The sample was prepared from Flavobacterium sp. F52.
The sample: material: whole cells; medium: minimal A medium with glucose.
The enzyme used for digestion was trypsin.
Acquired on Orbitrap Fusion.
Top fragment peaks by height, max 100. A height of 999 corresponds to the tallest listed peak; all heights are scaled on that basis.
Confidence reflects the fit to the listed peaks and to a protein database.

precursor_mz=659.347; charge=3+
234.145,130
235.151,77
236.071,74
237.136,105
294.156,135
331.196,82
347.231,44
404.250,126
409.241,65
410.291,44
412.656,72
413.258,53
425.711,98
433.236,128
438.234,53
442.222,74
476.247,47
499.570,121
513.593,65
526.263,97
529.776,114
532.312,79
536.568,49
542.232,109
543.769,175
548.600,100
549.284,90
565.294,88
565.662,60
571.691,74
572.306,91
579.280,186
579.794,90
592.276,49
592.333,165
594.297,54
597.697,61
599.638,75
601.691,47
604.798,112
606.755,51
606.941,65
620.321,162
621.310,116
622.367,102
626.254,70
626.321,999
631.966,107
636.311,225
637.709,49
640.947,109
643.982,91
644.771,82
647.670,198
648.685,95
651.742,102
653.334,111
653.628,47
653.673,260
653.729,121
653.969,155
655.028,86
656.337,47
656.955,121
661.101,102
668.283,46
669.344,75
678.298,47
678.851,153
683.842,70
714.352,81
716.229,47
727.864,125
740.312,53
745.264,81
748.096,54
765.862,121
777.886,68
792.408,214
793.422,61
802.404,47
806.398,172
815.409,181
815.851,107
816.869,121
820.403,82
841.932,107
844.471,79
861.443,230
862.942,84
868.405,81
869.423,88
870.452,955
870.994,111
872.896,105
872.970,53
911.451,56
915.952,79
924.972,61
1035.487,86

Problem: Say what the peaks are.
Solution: 234.145 = y2 +SK, 347.231 = y3 +I, 404.250 = y4 +G, 592.333 = y6 +ST, 792.408 = y15(2+), 841.932 = y16(2+) +V, 870.452 = y17(2+) +G, 626.321 = y18(3+) +H, 237.136 = b2 +VH, 294.156 = b3 +G, 543.769 = b10(2+), 636.311 = b12(2+) +AN, 815.409 = b16(2+), 669.344 = y13-H2O(2+), 861.443 = y17-H2O(2+), 683.842 = b13-H2O(2+), 727.864 = b14-NH3(2+), 777.886 = b15-H2O(2+), 806.398 = b16-H2O(2+), 862.942 = b17-H2O(2+), 653.334 = precursor-H2O(3+), 653.673 = precursor-NH3(3+)

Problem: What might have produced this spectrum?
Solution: VHGVLDRGDHANISTGISK
How sure: firm